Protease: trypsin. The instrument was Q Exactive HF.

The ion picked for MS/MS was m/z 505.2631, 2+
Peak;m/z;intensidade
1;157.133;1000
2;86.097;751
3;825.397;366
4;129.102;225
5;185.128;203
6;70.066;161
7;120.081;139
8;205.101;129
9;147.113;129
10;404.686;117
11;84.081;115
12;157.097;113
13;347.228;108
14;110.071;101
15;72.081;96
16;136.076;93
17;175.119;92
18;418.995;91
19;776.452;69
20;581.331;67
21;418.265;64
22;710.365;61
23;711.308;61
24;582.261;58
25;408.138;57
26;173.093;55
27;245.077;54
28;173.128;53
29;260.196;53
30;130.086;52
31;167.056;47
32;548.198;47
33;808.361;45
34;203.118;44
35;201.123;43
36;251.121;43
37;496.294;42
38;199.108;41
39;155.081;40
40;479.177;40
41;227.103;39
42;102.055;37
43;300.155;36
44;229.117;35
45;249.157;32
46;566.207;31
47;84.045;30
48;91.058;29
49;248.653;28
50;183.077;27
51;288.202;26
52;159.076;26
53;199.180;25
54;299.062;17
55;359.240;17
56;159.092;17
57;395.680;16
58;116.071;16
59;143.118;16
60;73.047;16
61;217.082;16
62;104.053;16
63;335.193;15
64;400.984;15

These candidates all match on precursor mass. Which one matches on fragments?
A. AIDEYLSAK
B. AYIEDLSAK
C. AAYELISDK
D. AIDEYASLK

The answer is D, AIDEYASLK. Looking at matched b and y ions, we get 7 for A, 2 for B, 1 for C and 9 for D.

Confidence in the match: 0.99
Marked peaks: 147.113 y1 | 260.196 y2 | 347.228 y3 | 418.265 y4 | 581.331 y5 | 710.365 y6 | 825.397 y7 | 185.128 b2 | 300.155 b3 | 129.102 y1-H2O | 130.086 y1-NH3 | 201.123 y4-NH3²⁺ | 404.686 y7-NH3²⁺ | 157.133 a2 | 159.076 int(AS) | 217.082 int(DE-CO) | 229.117 int(ID) | 245.077 int(DE) | 408.138 int(DEY) | 479.177 int(DEYA) | 84.045 immonium E-H2O | 84.081 immonium K-NH3 | 86.097 immonium L/I | 102.055 immonium E | 136.076 immonium Y